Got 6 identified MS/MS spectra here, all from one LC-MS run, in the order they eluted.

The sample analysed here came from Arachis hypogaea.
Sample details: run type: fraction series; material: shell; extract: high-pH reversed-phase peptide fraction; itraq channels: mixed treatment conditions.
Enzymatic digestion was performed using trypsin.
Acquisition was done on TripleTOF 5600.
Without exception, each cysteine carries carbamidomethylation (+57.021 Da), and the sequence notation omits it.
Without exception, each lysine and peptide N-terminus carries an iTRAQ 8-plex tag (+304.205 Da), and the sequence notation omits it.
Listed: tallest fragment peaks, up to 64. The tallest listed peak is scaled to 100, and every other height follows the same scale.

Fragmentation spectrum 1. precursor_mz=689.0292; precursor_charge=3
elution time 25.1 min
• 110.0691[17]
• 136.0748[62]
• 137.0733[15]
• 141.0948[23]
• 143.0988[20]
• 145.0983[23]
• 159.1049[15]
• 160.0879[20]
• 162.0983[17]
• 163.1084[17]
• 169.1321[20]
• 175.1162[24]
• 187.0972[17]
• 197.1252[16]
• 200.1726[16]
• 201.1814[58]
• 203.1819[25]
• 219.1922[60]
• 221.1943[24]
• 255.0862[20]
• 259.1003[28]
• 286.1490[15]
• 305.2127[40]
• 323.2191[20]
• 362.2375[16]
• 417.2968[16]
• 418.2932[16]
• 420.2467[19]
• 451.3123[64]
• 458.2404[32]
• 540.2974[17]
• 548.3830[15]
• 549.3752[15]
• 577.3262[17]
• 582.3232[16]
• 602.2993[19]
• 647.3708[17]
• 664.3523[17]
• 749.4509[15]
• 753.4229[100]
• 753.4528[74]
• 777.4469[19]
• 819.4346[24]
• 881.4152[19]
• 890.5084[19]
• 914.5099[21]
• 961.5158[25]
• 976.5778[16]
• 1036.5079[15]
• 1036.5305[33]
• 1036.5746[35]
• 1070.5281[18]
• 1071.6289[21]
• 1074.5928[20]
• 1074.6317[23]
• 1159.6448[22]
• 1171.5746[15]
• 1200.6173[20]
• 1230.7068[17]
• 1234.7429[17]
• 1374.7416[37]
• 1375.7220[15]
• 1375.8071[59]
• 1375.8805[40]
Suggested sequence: GQSSISGDYIPVVPGER, probability 0.99
Error: -6.6 ppm | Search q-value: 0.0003
Marked peaks: 175.1162 is y1, 458.2404 is y4, 753.4229 is y7, 362.2375 is b1, 577.3262 is b3, 664.3523 is b4, 777.4469 is b5, 1036.5305 is b8, 286.1490 is y2-H2O, 749.4509 is a5, 136.0748 is imm(Y), 305.2127 is tag ion

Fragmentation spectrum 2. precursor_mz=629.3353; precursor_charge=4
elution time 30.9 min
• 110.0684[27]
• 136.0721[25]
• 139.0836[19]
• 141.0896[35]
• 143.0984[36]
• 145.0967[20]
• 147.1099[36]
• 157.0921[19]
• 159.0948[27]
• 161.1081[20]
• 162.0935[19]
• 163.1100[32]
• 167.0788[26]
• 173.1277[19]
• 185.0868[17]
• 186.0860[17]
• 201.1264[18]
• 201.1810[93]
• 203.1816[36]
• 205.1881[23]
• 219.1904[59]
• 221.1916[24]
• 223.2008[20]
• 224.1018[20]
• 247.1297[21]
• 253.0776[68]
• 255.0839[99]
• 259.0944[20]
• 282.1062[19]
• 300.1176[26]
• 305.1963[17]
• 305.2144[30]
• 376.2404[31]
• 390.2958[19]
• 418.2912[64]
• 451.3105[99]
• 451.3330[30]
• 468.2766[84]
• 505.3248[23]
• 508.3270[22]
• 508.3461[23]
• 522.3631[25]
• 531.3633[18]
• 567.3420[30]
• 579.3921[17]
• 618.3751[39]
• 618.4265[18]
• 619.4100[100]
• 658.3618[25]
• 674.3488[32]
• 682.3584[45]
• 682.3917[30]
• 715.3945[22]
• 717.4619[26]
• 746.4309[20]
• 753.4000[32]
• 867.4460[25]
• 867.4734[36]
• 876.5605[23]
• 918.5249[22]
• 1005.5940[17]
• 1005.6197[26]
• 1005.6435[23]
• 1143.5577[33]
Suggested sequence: YVDANFEGPSLVPSDPAK, probability 0.99
Error: -5.7 ppm | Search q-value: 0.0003
Marked peaks: 451.3105 is y1, 522.3631 is y2, 619.4100 is y3, 918.5249 is y6, 468.2766 is b1, 567.3420 is b2, 682.3584 is b3, 753.4000 is b4, 867.4460 is b5, 1143.5577 is b7, 505.3248 is y2-NH3, 282.1062 is PSD-H2O internal, 300.1176 is PSD internal

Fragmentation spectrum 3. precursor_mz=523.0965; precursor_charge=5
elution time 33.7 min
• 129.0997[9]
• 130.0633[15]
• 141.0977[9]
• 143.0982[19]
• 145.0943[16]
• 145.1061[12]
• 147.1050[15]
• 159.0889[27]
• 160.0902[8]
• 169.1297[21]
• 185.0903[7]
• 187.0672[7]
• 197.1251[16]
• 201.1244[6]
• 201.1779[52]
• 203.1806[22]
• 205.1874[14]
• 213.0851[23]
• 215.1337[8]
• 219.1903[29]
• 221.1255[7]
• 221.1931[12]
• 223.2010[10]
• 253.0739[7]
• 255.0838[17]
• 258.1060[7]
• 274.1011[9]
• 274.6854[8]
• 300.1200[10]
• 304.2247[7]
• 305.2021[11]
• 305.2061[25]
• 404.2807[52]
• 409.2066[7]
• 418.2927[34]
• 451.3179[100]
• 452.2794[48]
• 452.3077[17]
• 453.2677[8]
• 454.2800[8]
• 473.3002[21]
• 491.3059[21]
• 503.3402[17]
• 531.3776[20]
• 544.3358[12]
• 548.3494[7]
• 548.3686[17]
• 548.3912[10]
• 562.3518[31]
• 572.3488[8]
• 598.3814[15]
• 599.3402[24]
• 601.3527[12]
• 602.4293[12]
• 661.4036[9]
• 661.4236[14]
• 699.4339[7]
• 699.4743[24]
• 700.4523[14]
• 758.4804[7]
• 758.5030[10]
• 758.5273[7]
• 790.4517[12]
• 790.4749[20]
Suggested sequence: VSAVEISPDPVVSGEAATFK, probability 0.90
Error: +3.6 ppm | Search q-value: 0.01
Marked peaks: 451.3179 is y1, 598.3814 is y2, 699.4339 is y3, 404.2807 is b1, 491.3059 is b2, 562.3518 is b3, 661.4236 is b4, 790.4517 is b5, 473.3002 is b2-H2O, 544.3358 is b3-H2O, 258.1060 is GEA internal, 274.1011 is SGE internal, 300.1200 is SPD internal, 409.2066 is PDPV internal

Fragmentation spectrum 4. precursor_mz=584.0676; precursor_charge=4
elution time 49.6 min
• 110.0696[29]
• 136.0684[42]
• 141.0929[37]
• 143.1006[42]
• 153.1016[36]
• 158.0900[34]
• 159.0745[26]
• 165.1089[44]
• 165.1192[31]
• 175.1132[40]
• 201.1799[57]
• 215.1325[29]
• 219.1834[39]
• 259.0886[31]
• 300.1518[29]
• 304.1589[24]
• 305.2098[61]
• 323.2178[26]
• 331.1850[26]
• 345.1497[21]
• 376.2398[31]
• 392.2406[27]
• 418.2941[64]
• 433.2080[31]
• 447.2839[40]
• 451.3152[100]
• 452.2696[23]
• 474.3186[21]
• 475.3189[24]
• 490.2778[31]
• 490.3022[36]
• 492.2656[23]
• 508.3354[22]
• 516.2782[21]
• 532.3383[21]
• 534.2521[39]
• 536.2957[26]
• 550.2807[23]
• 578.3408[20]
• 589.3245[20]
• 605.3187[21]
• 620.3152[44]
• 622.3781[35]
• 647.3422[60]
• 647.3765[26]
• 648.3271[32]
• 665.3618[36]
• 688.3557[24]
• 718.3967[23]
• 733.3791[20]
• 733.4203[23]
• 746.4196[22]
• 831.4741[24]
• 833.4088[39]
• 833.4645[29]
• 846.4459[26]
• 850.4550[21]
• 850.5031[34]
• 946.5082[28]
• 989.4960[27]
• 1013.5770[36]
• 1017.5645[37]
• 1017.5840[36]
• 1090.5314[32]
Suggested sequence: ANLDDLAILTGGEVITEER, probability 0.99
Error: -0.7 ppm | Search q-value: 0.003
Marked peaks: 304.1589 is y2, 433.2080 is y3, 534.2521 is y4, 647.3422 is y5, 989.4960 is y9, 1090.5314 is y10, 490.3022 is b2, 718.3967 is b4, 946.5082 is b6, 1017.5645 is b7, 158.0900 is y1-NH3

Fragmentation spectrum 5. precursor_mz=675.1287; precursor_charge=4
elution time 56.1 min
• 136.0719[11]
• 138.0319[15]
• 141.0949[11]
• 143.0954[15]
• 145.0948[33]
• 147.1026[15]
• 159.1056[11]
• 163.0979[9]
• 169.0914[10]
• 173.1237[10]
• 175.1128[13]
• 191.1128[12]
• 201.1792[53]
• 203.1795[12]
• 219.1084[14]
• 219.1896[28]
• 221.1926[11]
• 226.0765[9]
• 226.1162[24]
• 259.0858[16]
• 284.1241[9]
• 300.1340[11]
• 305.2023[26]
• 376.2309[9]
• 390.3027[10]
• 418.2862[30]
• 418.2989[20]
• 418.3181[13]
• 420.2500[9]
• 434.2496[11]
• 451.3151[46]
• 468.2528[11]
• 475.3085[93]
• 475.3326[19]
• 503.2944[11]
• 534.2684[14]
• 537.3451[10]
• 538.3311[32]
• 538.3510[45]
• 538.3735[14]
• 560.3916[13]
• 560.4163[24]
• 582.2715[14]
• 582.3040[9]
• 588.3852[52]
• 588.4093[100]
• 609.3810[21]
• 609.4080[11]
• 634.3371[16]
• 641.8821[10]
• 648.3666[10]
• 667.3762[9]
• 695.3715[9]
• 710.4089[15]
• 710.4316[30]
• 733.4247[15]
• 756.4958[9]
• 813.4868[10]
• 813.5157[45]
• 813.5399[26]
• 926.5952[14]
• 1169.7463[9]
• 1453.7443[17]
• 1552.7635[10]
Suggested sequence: LGIPAGIENLFAVSDSVTASK, probability 0.90
Error: -13.1 ppm | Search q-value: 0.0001
Marked peaks: 451.3151 is y1, 538.3510 is y2, 609.3810 is y3, 305.2023 is y3 2+, 710.4316 is y4, 418.2989 is b1, 588.4093 is b3, 756.4958 is b5, 813.5157 is b6, 926.5952 is b7, 390.3027 is a1, 560.4163 is a3

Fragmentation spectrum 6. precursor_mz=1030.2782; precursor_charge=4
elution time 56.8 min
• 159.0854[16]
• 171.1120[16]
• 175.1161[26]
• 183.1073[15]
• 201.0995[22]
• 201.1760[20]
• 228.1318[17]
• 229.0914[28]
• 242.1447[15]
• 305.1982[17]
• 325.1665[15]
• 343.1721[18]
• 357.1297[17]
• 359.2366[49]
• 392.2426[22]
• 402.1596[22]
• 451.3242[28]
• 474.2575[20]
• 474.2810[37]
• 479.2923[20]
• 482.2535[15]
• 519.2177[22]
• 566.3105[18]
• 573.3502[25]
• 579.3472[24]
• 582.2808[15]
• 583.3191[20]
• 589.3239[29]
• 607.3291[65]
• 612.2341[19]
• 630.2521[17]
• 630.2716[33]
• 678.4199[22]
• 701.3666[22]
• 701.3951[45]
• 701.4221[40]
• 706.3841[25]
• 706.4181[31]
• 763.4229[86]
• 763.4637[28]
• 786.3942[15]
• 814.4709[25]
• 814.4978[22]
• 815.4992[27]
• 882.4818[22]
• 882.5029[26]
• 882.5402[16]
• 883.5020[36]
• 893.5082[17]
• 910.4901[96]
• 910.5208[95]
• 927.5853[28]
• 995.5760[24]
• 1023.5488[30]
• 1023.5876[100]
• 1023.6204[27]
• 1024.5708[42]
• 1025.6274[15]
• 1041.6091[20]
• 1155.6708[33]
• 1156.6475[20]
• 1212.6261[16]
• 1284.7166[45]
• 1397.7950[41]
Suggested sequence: SSQVGFIPMTGDQPTTSITIGGLQLENNLIQVDLAR, probability 0.90
Error: -20.3 ppm | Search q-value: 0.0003
Marked peaks: 175.1161 is y1, 359.2366 is y3, 701.3951 is y6, 814.4709 is y7, 1041.6091 is y9, 1155.6708 is y10, 1397.7950 is y12, 392.2426 is b1, 607.3291 is b3, 763.4229 is b5, 910.4901 is b6, 1023.5876 is b7, 910.5208 is y8-NH3, 1024.5708 is y9-NH3, 589.3239 is b3-H2O, 579.3472 is a3, 995.5760 is a7, 171.1120 is IG internal, 201.0995 is NN-CO internal, 228.1318 is QV internal, 229.0914 is NN internal, 402.1596 is TGDQ internal, 630.2521 is PMTGDQ internal